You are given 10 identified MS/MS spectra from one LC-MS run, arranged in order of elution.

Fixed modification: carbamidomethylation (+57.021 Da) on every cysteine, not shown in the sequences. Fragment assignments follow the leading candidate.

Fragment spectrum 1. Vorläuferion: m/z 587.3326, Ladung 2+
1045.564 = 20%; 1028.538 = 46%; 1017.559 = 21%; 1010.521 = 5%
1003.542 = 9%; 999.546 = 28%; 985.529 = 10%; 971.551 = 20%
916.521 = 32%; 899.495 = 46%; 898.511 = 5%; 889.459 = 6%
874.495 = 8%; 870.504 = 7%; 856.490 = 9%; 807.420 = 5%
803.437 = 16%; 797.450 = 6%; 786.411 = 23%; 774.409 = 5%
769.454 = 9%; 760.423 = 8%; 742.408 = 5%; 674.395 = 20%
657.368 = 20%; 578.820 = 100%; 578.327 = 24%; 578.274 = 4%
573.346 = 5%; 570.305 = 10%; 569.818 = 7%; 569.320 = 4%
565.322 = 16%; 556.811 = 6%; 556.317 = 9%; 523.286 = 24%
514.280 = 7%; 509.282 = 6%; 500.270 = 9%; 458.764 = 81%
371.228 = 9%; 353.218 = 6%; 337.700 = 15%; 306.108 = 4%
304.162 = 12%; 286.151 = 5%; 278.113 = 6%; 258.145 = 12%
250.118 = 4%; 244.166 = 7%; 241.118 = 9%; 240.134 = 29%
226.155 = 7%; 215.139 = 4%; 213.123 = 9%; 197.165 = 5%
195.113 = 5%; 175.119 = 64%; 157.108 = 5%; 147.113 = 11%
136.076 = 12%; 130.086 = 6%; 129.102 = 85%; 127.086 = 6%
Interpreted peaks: precursor-NH3(2+) = 578.820, y7(2+) = 458.764, y1 = 175.119, y7-NH3 = 899.495, y8-NH3 = 1028.538, y7 = 916.521, b2-H2O = 240.134, b8 = 999.546, precursor-H2O(2+) = 578.327, y8(2+) = 523.286, y6-NH3 = 786.411, y5-NH3 = 657.368, a8 = 971.551, y5 = 674.395, y8 = 1045.564, y6 = 803.437, y5(2+) = 337.700, y2 = 304.162, b2 = 258.145, b3 = 371.228, b2-NH3 = 241.118, b4 = 500.270, y4-NH3 = 556.317, b7 = 870.504, y8-H2O(2+) = 514.280, b3-H2O = 353.218, y4 = 573.346, y2-H2O = 286.151, y1-H2O = 157.108, y7-H2O = 898.511, int TL = 215.139
Interpretation: KELETLRER
Confidence in the match: 99%
Elemental formula: C49H88N16O17; Calculated mass: 1172.6513 Da; Precursor mass error: -0.6 ppm

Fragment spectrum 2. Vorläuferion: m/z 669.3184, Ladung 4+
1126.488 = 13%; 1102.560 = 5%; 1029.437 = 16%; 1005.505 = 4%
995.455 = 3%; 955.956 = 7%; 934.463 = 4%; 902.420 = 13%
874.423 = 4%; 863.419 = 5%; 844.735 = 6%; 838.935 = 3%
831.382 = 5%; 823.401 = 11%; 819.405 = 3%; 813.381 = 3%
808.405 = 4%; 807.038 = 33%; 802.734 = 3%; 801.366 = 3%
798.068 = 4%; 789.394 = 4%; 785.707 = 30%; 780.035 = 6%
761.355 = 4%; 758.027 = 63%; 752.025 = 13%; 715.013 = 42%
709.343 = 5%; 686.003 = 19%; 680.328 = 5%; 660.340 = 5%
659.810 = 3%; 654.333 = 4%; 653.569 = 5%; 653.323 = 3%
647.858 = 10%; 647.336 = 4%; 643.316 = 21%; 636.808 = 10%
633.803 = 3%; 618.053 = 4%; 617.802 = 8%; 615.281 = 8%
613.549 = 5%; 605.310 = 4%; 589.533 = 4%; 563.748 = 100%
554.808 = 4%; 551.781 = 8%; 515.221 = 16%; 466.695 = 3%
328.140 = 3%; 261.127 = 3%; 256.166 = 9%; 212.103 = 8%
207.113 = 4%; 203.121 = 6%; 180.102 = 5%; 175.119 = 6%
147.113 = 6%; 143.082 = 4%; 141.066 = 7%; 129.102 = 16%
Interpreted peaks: y19(3+) = 758.027, y18(3+) = 715.013, y20(3+) = 807.038, y16(3+) = 643.316, y17(3+) = 686.003, b3 = 256.166, y16-NH3(2+) = 955.956, y21(3+) = 844.735, y1 = 175.119, precursor-CH4SO(4+) 13C = 653.569, y14-NH3(2+) = 863.419, b2 = 143.082, precursor-CH4SO(4+) = 653.323, y21(4+) = 633.803
Interpretation: AALM(+15.99)ESQGQQQEERGQQEREVAR
Confidence in the match: 90%
Elemental formula: C105H176N38O42S; Calculated mass: 2673.2525 Da; Precursor mass error: -3.0 ppm

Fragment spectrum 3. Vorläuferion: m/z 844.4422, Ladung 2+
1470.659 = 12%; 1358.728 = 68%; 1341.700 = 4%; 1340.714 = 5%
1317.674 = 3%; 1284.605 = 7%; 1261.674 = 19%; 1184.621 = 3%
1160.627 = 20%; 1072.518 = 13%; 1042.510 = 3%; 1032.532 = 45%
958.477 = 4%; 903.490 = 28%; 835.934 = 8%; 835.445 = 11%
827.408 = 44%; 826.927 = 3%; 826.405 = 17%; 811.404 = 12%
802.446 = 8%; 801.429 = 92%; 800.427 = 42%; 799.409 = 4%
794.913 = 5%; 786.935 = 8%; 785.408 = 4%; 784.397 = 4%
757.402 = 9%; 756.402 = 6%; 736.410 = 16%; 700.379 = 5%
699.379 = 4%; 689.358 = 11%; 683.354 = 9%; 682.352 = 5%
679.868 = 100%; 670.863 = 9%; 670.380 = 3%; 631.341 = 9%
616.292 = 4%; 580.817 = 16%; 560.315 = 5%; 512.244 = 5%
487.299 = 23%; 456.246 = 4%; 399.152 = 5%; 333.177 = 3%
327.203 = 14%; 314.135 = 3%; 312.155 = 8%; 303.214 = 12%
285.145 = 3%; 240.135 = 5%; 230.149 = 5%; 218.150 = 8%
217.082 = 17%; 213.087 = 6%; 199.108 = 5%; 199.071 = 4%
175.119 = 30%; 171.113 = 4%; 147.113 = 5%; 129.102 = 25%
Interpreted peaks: y11(2+) = 679.868, y11 = 1358.728, y8 = 1032.532, y1 = 175.119, y7 = 903.490, y9 = 1160.627, y10 = 1261.674, b2 = 217.082, y12(2+) = 736.410, y9(2+) = 580.817, int PTK = 327.203, y2 = 303.214, precursor-H2O(2+) = 835.445, y5 = 689.358, y11-H2O(2+) = 670.863, y10(2+) = 631.341, y13(2+) = 786.935, precursor-NH3(2+) = 835.934, y6 = 802.446, b3-H2O = 312.155, int PT = 199.108, y4 = 560.315, int TK = 230.149, y11-H2O = 1340.714, y11-NH3 = 1341.700, b7 = 785.408, int PTKE = 456.246, int PT-CO = 171.113, b2-H2O = 199.071, int PTKETI = 670.380
Interpretation: N(+0.98)TLPTKETIEQEKR
Confidence in the match: 99%
Elemental formula: C71H122N20O27; Calculated mass: 1686.8788 Da; Precursor mass error: -5.3 ppm

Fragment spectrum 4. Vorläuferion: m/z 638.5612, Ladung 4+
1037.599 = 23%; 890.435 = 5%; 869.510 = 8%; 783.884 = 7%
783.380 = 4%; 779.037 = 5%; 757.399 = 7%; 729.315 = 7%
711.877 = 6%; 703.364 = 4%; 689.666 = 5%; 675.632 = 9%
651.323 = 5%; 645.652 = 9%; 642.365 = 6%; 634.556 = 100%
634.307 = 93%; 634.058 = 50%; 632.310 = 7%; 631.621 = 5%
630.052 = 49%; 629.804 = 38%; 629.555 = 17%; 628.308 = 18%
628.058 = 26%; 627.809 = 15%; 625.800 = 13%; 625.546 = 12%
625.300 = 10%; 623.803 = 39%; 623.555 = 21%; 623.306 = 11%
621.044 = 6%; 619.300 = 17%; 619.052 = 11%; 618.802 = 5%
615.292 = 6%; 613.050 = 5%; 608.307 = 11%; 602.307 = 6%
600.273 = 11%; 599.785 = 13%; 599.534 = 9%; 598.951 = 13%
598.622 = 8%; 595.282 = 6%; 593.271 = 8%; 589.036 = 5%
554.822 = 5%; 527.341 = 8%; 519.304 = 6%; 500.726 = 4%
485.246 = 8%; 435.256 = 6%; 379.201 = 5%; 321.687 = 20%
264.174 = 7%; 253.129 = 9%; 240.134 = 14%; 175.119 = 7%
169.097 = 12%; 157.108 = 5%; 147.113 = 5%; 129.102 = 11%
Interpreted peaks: precursor-NH3(4+) 13C = 634.556, precursor-NH3(4+) = 634.307, precursor-H2O(4+) = 634.058, y5(2+) = 321.687, b15(3+) = 598.951, y15(3+) = 608.307, b5 = 600.273, b17(3+) = 675.632, b4 = 485.246, y4 = 527.341, y4(2+) = 264.174, b6 = 729.315, y1 = 175.119, y6 = 757.399, y12(2+) = 711.877, y5 = 642.365, y17(3+) = 689.666, y6(2+) = 379.201, y16(3+) = 651.323, y1-H2O = 157.108, y12-NH3(2+) = 703.364, b8(2+) = 500.726
Interpretation: (+43.01)-RLGDDEDREPSLRPDDDRVPR
Confidence in the match: 90%
Elemental formula: C102H167N37O40; Calculated mass: 2550.2171 Da; Precursor mass error: -0.6 ppm

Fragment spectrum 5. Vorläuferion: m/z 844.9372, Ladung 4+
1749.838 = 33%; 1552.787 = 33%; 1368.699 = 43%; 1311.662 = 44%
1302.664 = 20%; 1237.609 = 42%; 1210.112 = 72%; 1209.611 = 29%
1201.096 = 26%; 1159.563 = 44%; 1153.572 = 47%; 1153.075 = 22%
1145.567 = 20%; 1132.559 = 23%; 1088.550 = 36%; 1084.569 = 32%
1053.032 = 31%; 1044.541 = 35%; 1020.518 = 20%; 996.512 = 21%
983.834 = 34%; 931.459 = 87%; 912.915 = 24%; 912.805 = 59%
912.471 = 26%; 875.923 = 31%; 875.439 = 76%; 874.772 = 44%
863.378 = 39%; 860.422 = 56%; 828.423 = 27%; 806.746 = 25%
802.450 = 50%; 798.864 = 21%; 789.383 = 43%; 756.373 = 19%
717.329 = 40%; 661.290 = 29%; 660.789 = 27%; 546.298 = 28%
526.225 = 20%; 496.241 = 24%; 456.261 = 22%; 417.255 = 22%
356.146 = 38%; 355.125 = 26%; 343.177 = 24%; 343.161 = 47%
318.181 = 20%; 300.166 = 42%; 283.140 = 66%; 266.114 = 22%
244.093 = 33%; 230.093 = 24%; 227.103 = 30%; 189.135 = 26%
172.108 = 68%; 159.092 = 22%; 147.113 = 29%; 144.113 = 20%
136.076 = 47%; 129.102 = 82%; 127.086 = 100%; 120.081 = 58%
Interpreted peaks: y8 = 931.459, y1-H2O = 129.102, y21(2+) 13C = 1210.112, b1 = 172.108, b2-NH3 = 283.140, y24(3+) 13C = 912.805, F immonium = 120.081, y7 = 860.422, int QDV = 343.161, y20(2+) 13C = 1153.572, y23(2+) = 1311.662, y23(3+) = 874.772, y10 = 1159.563, b12-H2O = 1368.699, y6 = 789.383, b2 = 300.166, y19(2+) = 1088.550, y9 = 1044.541, y26(3+) = 983.834, int QD = 244.093, y15 = 1749.838, y18(2+) = 1053.032, y1 = 147.113, y21(2+) = 1209.611, y4 = 546.298, y24(3+) = 912.471, y21-NH3(2+) = 1201.096, y21(3+) = 806.746, y20(2+) = 1153.075, y3 = 417.255, int LGF = 318.181, y23-H2O(2+) = 1302.664, a1 = 144.113, b4-NH3 = 526.225
Interpretation: (+43.01)-KQQDVLGFLEANKIGFEEKDIAANEENRK
Confidence in the match: 99%
Elemental formula: C146H234N42O50; Calculated mass: 3375.7059 Da; Precursor mass error: +4.1 ppm

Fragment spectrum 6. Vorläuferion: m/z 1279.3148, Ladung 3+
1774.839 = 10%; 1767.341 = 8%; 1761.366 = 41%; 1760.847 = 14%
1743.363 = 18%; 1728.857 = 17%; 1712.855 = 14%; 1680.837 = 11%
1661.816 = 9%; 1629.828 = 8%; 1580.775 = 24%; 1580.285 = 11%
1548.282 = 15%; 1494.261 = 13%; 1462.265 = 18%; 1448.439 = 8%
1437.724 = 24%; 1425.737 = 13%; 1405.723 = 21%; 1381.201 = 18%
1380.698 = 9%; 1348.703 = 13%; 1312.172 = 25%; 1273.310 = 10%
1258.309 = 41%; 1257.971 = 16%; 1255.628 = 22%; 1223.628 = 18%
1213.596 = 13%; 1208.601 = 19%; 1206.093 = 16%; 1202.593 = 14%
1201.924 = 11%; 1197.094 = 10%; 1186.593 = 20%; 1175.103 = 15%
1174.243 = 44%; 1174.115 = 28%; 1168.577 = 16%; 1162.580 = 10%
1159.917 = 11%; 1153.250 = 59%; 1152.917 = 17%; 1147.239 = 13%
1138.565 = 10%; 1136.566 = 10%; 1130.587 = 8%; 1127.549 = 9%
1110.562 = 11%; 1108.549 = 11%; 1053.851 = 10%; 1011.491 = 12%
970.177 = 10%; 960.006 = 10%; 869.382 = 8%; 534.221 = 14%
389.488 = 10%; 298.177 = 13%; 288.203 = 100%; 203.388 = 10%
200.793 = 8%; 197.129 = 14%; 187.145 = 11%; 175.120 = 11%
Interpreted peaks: y2 = 288.203, y32(3+) = 1174.243, precursor-CH4SO(3+) 13C = 1258.309, y24(2+) = 1312.172, y29(2+) 13C = 1580.775, y26(2+) = 1437.724, y23(2+) = 1255.628, y26-CH4SO(2+) = 1405.723, y25(2+) 13C = 1381.201, y23-CH4SO(2+) = 1223.628, y27-CH4SO(2+) = 1462.265, y22(2+) = 1206.093, precursor-CH4SO(3+) = 1257.971, y29-CH4SO(2+) = 1548.282, int PTYGD = 534.221, b2-H2O = 197.129, y25-CH4SO(2+) = 1348.703, y27(2+) = 1494.261, b11 = 1213.596, b3-H2O = 298.177, b13 = 1425.737, y1 = 175.120, y29(2+) = 1580.285, a2 = 187.145, y22-H2O(2+) = 1197.094, precursor-H2O(3+) = 1273.310, y21(2+) = 1162.580, y30(2+) = 1661.816, y25(2+) = 1380.698, y10 = 1130.587, y30-CH4SO(2+) = 1629.828
Interpretation: LTTPTYGDLNHLVSATM(+15.99)SGVTTCLRFPGQLNADLR
Confidence in the match: 90%
Elemental formula: C165H267N47O54S2; Calculated mass: 3834.9033 Da; Precursor mass error: +5.0 ppm

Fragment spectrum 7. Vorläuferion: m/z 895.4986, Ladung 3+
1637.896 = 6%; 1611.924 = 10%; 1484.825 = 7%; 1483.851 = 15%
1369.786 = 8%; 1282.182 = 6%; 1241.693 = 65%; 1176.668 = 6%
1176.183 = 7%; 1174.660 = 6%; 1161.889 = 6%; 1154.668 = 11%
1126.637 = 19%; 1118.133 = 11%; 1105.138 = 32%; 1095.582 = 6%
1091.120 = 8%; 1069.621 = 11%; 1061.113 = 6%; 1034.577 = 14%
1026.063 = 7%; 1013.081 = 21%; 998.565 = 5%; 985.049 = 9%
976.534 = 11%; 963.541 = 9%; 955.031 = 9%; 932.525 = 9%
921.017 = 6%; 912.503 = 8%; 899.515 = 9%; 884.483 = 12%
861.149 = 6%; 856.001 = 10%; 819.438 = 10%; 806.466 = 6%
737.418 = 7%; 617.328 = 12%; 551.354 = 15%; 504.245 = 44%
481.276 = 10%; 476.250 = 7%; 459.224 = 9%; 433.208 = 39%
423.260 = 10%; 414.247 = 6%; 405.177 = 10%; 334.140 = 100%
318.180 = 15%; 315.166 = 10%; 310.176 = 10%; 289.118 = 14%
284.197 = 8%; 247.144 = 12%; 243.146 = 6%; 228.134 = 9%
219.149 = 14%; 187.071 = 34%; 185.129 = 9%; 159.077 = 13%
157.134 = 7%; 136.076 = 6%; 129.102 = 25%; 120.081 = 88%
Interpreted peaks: b3 = 334.140, F immonium = 120.081, y10 = 1241.693, b5 = 504.245, b4 = 433.208, b2 = 187.071, y1-H2O = 129.102, y19(2+) = 1126.637, int AFV = 318.180, y4 = 551.354, y17(2+) = 1034.577, int FV-CO = 219.149, a2 = 159.077, b6 = 617.328, y7 = 884.483, int FV = 247.144, y16-NH3(2+) = 976.534, y19-NH3(2+) = 1118.133, y2 = 310.176, y3 = 423.260, int VQS = 315.166, int VQ = 228.134, int AI = 185.129, y16(2+) = 985.049, y18(2+) = 1091.120, y11 = 1369.786, y15-NH3(2+) = 912.503, int VAI = 284.197, y20(2+) = 1176.183, y6 = 737.418, a5 = 476.250, int AI-CO = 157.134, y17-NH3(2+) = 1026.063, y13-NH3 = 1637.896, y15(2+) = 921.017, int NK = 243.146, Y immonium = 136.076, int K(+43.01)NK = 414.247
Interpretation: DAFVAIVQSVK(+43.01)NKPLFFADKLYK
Confidence in the match: 98%
Elemental formula: C128H198N30O33; Calculated mass: 2683.4738 Da; Precursor mass error: +0.1 ppm

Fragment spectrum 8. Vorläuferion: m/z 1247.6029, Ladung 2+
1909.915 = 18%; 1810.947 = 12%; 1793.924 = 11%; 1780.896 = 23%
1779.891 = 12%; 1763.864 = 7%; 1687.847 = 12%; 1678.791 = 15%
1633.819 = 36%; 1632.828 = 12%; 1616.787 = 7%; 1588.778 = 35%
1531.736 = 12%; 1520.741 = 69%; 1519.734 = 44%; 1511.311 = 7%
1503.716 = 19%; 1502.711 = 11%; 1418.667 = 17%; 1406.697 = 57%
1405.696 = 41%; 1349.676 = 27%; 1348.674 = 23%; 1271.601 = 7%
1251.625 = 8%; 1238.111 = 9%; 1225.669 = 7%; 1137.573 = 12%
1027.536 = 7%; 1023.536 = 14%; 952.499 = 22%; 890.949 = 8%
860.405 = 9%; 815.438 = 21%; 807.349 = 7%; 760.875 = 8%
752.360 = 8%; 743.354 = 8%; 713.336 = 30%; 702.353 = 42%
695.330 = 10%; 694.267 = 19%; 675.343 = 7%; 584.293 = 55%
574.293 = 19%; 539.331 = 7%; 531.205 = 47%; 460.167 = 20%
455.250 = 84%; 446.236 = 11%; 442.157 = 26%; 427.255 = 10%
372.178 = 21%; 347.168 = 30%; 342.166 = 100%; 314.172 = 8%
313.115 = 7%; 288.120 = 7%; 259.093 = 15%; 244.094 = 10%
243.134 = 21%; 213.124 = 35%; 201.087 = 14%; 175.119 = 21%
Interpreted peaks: y14 13C = 1520.741, y13 13C = 1406.697, y14 = 1519.734, y6 = 702.353, y13 = 1405.696, y3 = 347.168, y12 13C = 1349.676, y12 = 1348.674, y16 13C = 1780.896, y8 = 952.499, y1 = 175.119, y7 = 815.438, int ELE = 372.178, y5 = 574.293, y14-NH3 13C = 1503.716, y9 = 1023.536, y15 = 1632.828, y10 = 1137.573, y16 = 1779.891, y4 = 446.236, y14-NH3 = 1502.711, y11 = 1251.625
Interpretation: (+42.01)-VSELEDFINGPNNAHIQQVGDR
Confidence in the match: 99%
Elemental formula: C106H164N32O38; Calculated mass: 2493.1884 Da; Precursor mass error: +1.1 ppm

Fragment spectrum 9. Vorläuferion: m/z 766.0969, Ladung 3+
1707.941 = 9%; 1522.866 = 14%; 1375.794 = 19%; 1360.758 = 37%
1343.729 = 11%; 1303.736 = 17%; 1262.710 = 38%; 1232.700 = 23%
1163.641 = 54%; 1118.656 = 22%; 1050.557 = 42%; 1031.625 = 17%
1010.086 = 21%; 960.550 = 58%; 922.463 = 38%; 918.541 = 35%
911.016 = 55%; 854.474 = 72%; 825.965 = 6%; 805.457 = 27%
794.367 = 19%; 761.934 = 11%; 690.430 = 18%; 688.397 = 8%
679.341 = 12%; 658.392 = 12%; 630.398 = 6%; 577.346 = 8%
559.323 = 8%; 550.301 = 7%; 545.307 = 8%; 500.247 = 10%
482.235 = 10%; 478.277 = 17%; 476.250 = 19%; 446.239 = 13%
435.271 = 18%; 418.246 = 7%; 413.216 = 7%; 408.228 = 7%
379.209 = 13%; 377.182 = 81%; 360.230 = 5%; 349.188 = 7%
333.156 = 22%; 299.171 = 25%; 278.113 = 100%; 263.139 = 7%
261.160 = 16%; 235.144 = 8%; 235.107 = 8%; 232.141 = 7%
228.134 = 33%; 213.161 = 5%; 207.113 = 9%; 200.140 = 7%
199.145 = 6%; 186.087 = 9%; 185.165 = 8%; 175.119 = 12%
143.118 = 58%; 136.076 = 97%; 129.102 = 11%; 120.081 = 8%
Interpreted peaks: b2 = 278.113, Y immonium = 136.076, b3 = 377.182, y14(2+) = 854.474, y16(2+) = 960.550, y15(2+) = 911.016, y9 = 1163.641, y8 = 1050.557, y10 = 1262.710, y7 = 922.463, int LGQ = 299.171, int GQF = 333.156, y17(2+) = 1010.086, b4 = 476.250, y11 = 1375.794, y6 = 794.367, y3 = 435.271, int FL = 261.160, y12 = 1522.866, int LGQF = 446.239, y1 = 175.119, y5 = 679.341, y12(2+) = 761.934, y14 = 1707.941, int GQ = 186.087, int YV-CO = 235.144, F immonium = 120.081, int VL-CO = 185.165, y11(2+) = 688.397, int YV = 263.139, y3-NH3 = 418.246, a3 = 349.188, y4 = 550.301, y13(2+) = 825.965, int VV = 199.145, int VL = 213.161, int FLV = 360.230
Interpretation: (+43.01)-AYVVLGQFLVLKKDEDLFR
Confidence in the match: 99%
Elemental formula: C108H170N26O29; Calculated mass: 2295.2627 Da; Precursor mass error: +2.7 ppm

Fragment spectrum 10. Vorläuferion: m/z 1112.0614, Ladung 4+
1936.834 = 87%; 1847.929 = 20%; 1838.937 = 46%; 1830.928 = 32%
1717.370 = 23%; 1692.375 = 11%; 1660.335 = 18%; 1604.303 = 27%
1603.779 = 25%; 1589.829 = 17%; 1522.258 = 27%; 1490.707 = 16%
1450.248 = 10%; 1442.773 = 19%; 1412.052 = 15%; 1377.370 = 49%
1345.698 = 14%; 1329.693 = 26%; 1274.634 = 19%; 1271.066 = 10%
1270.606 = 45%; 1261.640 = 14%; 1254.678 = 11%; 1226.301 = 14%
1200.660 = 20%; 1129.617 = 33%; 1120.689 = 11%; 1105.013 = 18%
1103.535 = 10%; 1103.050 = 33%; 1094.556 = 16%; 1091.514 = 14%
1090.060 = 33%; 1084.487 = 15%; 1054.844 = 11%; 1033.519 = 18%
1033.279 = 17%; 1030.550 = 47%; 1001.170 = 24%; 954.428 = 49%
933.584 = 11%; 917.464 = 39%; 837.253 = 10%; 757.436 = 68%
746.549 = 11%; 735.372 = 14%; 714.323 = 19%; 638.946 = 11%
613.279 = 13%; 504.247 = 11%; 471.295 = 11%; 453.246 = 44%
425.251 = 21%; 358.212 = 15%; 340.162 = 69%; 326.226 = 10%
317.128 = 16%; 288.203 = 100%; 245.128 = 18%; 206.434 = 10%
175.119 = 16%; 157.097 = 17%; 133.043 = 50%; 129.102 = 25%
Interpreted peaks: int PGGQ = 340.162, y6 = 757.436, C(cam) immonium = 133.043, y8 = 1030.550, y31(2+) = 1838.937, int PGGQL = 453.246, y7 = 917.464, y9 = 1129.617, y15-NH3 = 1830.928, y26(2+) = 1522.258, y11 = 1329.693, y27(2+) = 1603.779, a1 = 129.102, y10 = 1200.660, y15 = 1847.929, y12 = 1442.773, y28(2+) = 1660.335, y13 = 1589.829, b1 = 157.097, b2 = 317.128, int LPF = 358.212, y31(3+) = 1226.301, int LPFL = 471.295
Interpretation: (+43.01)-LCPGGQLPFLLYGTEVHTDTNKIEEFLEAVLCPPRYPK
Confidence in the match: 90%
Elemental formula: C202H310N50O59S2; Calculated mass: 4444.2236 Da; Precursor mass error: -1.6 ppm

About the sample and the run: The biological material was derived from Homo sapiens. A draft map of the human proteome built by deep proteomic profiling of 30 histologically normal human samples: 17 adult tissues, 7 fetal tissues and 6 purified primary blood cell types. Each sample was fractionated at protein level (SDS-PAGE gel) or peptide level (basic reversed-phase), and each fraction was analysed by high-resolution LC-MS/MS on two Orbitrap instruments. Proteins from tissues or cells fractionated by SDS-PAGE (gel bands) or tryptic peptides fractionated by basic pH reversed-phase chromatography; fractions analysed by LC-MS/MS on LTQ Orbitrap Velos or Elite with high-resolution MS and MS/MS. Proteolysis was carried out with trypsin. Fragmentation method: HCD.